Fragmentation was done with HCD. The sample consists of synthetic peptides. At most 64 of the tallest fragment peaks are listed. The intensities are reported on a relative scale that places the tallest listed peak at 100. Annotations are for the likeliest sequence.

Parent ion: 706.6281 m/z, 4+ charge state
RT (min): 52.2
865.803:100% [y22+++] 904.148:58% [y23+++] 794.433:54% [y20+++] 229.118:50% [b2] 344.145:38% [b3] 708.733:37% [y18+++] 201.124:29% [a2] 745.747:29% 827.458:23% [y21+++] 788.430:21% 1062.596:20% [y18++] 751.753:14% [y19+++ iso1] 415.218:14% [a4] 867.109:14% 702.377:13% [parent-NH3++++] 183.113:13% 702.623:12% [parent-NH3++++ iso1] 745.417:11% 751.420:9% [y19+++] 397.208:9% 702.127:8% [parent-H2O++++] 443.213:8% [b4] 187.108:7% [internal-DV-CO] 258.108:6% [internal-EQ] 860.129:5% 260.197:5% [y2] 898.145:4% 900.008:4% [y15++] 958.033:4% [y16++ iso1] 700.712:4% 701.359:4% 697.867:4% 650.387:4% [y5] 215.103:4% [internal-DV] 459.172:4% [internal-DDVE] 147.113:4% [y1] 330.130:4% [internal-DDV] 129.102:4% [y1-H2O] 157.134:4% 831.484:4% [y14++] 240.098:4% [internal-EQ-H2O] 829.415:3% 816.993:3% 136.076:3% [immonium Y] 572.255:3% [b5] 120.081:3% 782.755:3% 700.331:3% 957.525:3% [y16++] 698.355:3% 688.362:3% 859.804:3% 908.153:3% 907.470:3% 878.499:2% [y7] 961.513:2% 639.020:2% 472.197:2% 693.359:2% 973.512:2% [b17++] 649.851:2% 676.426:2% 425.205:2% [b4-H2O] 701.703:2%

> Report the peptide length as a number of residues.
Peptide length = 24 residues.

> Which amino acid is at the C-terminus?
That is lysine (K).

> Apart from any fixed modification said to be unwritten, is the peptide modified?
No, none.

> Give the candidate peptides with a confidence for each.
{"LDDVEQPLDHSSLRQLVLDNYILK": "99%"}

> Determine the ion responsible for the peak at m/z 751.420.
The peak at m/z 751.420 is y19+++: the last 19 residues (QPLDHSSLRQLVLDNYILK), charge 3+.

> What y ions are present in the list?
y1, y2, y5, y7, y14, y15, y16, y18, y19, y20, y21, y22 and y23.